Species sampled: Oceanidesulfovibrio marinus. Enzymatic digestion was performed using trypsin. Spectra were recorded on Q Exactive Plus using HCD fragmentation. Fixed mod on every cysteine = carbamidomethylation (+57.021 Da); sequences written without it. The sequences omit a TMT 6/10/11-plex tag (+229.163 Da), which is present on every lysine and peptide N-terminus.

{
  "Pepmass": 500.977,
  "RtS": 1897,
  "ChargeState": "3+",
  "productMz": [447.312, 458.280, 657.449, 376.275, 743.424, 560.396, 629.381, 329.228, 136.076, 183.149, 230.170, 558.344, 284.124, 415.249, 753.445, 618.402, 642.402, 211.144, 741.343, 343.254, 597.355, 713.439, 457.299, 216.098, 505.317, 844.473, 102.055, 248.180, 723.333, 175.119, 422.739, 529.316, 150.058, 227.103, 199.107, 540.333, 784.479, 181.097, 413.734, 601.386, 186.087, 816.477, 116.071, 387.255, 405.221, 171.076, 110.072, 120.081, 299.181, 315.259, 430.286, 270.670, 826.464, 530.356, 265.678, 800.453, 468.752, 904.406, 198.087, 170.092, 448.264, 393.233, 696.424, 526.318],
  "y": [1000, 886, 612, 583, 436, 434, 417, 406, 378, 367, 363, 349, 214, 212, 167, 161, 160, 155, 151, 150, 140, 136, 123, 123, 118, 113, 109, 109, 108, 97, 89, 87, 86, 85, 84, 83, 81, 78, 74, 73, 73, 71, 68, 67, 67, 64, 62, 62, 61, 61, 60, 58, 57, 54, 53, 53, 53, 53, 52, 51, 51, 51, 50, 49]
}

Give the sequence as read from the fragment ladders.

The precursor is at m/z 500.977, its charge is 3+, and its neutral mass is 1499.909 Da.

y series | from C-terminus | start H2O + H+ (19.018):
y1 376.275: +357.257 = K(+229.16)
y2 447.312: +71.037 = A
y3 560.396: +113.084 = L/I
y4 657.449: +97.053 = P
MH+ exceeds the last y ion by 843.47, corresponding to unidentified residues

b series, read from the N-terminus, starting from a proton (1.007):
b1 343.254: +342.247 = L/I with the terminal +229.16
b2 457.299: +114.045 = N
b3 558.344: +101.045 = T
b4 629.381: +71.037 = A
b5 743.424: +114.043 = N
b6 844.473: +101.049 = T

Peptide: LNTANTPLAK | calculated mass: 1499.908 Da. The mass differences alone cannot distinguish L from I.

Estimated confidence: 99%
Identified fragments:
376.275 → y1 +K
447.312 → y2 +A
560.396 → y3 +L
657.449 → y4 +P
329.228 → y4 2+
343.254 → b1 +L
457.299 → b2 +N
558.344 → b3 +T
629.381 → b4 +A
743.424 → b5 +N
844.473 → b6 +T
430.286 → y2-NH3
540.333 → b3-H2O
826.464 → b6-H2O
315.259 → a1
601.386 → a4
816.477 → a6
181.097 → internal-TP-H2O
183.149 → internal-PL-CO
186.087 → internal-AN
198.087 → internal-NT-H2O
199.107 → internal-TP
211.144 → internal-PL
216.098 → internal-NT
230.170 → whole tag